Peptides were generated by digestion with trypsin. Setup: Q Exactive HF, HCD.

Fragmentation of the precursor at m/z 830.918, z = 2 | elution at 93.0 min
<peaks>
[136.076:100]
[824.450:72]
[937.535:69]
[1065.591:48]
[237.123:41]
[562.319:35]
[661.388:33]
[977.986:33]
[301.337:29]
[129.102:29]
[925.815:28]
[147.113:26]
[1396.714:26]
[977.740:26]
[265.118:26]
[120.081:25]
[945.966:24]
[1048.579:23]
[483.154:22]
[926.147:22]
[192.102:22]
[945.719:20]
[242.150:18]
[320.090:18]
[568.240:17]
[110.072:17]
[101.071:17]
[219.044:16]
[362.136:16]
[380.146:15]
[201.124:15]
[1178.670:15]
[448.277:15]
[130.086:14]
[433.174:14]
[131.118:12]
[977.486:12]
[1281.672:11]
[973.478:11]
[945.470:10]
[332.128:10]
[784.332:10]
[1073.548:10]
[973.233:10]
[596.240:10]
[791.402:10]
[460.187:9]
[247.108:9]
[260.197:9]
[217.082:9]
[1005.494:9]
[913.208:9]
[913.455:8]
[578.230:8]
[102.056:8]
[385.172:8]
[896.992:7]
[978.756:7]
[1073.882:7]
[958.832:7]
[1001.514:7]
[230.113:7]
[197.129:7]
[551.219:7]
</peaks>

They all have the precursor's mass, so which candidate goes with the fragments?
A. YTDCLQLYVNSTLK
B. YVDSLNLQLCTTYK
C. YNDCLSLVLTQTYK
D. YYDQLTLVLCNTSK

A.

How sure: 99%
Fragment annotation:
m/z 101.071: imm Q
m/z 129.102: y1-H2O
m/z 130.086: y1-NH3
m/z 136.076: imm Y
m/z 147.113: y1
m/z 217.082: internal-TD
m/z 219.044: internal-DC
m/z 237.123: a2
m/z 242.150: internal-LQ
m/z 247.108: b2-H2O
m/z 260.197: y2
m/z 265.118: b2
m/z 320.090: internal-TDC
m/z 332.128: internal-DCL
m/z 362.136: b3-H2O
m/z 380.146: b3
m/z 433.174: internal-TDCL
m/z 448.277: y4
m/z 460.187: internal-DCLQ
m/z 483.154: b4
m/z 562.319: y5
m/z 568.240: a5
m/z 578.230: b5-H2O
m/z 596.240: b5
m/z 661.388: y6
m/z 824.450: y7
m/z 937.535: y8
m/z 1065.591: y9
m/z 1178.670: y10
m/z 1396.714: y12